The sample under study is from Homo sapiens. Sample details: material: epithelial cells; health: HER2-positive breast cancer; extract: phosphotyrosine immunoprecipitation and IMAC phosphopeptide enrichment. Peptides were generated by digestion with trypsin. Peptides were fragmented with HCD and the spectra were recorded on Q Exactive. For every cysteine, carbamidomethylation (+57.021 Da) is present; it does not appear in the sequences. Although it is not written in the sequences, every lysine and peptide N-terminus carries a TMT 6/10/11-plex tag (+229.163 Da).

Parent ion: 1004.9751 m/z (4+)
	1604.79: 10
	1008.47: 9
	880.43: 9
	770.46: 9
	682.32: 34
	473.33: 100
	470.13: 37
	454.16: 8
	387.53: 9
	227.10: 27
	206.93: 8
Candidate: YSSDPTGALTEDS[Phospho]IDDTFLPVPEY[Phospho]INQSVPK - outside chance; or YSSDPTGALT[Phospho]EDSIDDTFLPVPEY[Phospho]INQSVPK - outside chance; or YSSDPTGALTEDSIDDTFLPVPEY[Phospho]INQS[Phospho]VPK - outside chance; or YSSDPTGALTEDSIDDT[Phospho]FLPVPEY[Phospho]INQSVPK - outside chance
The doubt is over which residue is modified.
Ion assignments under the best match:
	1604.79: 10 unknown
	1008.47: 9 b8
	880.43: 9 b6
	770.46: 9 y5-NH3
	682.32: 34 b4
	473.33: 100 y2
	470.13: 37 internal-PEY[Phospho]
	454.16: 8 unknown
	387.53: 9 unknown
	227.10: 27 internal-PE
	206.93: 8 unknown